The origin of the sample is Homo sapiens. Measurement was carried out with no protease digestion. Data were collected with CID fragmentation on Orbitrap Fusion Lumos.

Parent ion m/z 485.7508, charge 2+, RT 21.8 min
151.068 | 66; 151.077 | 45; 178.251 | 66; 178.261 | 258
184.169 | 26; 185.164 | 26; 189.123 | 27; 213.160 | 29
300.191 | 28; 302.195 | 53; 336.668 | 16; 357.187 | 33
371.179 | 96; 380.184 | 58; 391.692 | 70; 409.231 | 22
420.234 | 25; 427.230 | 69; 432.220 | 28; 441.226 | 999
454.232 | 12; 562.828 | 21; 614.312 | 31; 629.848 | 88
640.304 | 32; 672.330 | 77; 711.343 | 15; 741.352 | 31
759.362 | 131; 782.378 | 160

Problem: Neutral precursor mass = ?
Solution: With 1.00728 as the proton mass, (m/z − 1.00728) × 2 = 969.487 Da.

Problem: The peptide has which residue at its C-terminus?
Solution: Alanine (A).

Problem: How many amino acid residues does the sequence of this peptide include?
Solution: Its length is 10 residues.

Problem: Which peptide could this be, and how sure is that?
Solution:
* AERPGEAAVA [near certain]

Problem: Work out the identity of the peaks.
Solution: 189.123 y(2); 357.187 b(3); 391.692 b(8)²⁺; 432.220 b(9)-H2O²⁺; 441.226 b(9)²⁺; 614.312 y(7); 640.304 b(6); 711.343 b(7); 782.378 b(8)

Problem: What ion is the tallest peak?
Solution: m/z 441.226 = b(9)²⁺; the first 9 residues (AERPGEAAV), charge 2+.

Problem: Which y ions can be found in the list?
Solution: y2 and y7.

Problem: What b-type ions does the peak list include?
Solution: b3, b6, b7, b8 and b9.